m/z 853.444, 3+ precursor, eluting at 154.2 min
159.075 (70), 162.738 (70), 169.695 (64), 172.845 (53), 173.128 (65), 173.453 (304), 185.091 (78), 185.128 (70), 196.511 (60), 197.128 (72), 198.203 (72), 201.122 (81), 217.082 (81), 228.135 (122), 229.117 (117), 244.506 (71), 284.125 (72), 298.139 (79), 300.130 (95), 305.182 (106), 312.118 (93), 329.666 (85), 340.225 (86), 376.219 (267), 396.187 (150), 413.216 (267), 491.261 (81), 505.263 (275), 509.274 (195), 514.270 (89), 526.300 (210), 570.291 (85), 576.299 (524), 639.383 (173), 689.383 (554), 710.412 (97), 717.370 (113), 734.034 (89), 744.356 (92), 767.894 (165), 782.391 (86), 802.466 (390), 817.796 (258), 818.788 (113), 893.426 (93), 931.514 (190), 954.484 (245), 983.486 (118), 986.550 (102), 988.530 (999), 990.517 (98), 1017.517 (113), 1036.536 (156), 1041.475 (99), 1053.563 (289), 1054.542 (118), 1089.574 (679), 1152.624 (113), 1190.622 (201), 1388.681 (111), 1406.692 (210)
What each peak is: {"int. TG": 159.075, "int. LA": 185.128, "int. DT": 217.082, "b2": 228.135, "int. NGQ": 300.130, "y3": 305.182, "y4": 376.219, "b4-17": 396.187, "b4": 413.216, "y5": 505.263, "b5-17": 509.274, "b5": 526.300, "y6": 576.299, "b6": 639.383, "y7": 689.383, "b7": 710.412, "y8": 802.466, "y9": 931.514, "b9": 954.484, "y10": 988.530, "b10-17": 1036.536, "b10": 1053.563, "y11": 1089.574, "b11": 1152.624, "y12": 1190.622, "y14-18": 1388.681, "y14": 1406.692}
Proposed peptides: {"LNGQILAEDVVDTTTGEILAEAGTK": "high, 99%"}
Modified residues: none | Intensity explained: 67% | Cleavages seen: 18 of 24 | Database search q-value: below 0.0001 | Protein's organism: Enterocloster hominis | Order not fixed by the main ion series: L1-N2, G3-Q4, E8-D9, D12-T13, G23-K25

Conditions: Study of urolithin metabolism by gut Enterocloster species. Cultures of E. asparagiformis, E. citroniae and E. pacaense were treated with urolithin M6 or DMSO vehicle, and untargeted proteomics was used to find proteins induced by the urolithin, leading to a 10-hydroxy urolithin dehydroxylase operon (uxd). Anaerobic cultures treated 4 h with 50 µM urolithin M6 or DMSO; cells pelleted, PBS-washed, sonicated in Tris/NaCl lysis buffer with protease inhibitors; soluble proteins analysed by untargeted LC-MS/MS on an Orbitrap Fusion. The digest was prepared with trypsin. Spectra from Orbitrap Fusion.